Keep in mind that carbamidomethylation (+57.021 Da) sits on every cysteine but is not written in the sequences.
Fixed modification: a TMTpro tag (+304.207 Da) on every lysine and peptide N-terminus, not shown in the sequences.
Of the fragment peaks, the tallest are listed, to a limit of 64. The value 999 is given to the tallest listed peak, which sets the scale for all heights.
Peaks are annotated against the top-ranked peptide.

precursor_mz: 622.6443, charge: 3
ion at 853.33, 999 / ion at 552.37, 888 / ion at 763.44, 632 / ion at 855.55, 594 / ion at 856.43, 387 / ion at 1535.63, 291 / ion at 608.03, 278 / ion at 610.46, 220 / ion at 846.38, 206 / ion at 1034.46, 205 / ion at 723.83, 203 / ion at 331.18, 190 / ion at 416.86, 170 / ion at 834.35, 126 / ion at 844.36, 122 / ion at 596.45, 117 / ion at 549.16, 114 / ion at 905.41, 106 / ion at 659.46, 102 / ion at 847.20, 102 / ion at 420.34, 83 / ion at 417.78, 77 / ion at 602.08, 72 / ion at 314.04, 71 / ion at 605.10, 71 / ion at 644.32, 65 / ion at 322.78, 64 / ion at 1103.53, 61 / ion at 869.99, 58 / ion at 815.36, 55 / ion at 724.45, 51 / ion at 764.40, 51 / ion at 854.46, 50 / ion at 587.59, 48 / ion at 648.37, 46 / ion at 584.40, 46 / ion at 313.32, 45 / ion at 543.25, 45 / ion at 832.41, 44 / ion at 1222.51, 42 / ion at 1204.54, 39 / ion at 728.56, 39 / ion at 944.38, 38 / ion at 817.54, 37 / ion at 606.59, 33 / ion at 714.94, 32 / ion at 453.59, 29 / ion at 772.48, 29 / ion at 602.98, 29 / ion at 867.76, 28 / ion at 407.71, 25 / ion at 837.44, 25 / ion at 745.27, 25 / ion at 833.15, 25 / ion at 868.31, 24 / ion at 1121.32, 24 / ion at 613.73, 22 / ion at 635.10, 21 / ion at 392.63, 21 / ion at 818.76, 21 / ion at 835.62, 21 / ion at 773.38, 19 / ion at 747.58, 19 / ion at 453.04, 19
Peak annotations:
- 552.37: y10++
- 763.44: b4
- 1535.63: b12
- 846.38: b13++
- 1034.46: b7
- 723.83: y13++
- 331.18: y2
- 416.86: y7++
- 834.35: b5
- 549.16: b2
- 905.41: b6
- 659.46: y12++
- 420.34: b1
- 644.32: y5
- 322.78: y5++
- 1103.53: y10
- 815.36: y7-NH3
- 764.40: b4 M+1
- 648.37: b3
- 543.25: y10-H2O++
- 832.41: y7
- 1222.51: b9
- 1204.54: b9-H2O
- 944.38: y8-NH3
- 714.94: y13-H2O++
- 407.71: y7-H2O++
- 837.44: b13-H2O++
Candidate: DEVDAAESTPTDRR
P(correct): 0.99
Formula: C69[13C]7H125N21[15N]2O31
Calculated monoisotopic mass: 1864.9087 Da
Mass error: +1.2 ppm
Matched intensity: 50%
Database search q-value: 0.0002
Observed mass: 1864.911 Da
Residues whose order the peaks leave open: S8-T9, P10-D12

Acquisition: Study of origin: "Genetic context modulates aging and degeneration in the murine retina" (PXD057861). Derived from Mus musculus. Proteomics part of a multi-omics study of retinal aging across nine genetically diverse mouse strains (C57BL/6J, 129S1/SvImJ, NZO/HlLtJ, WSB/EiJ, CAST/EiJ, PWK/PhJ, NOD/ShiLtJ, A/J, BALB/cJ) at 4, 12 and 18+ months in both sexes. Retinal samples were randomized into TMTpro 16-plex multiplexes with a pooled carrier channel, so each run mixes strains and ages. Sample details: material: retina; mixed conditions: nine mouse strains at 4, 12 and 18 months, both sexes, plus pooled carrier channel. Protease: trypsin. MS/MS on Orbitrap Eclipse, fragmentation by CID. The fragment scans are low resolution (about ±0.5 m/z).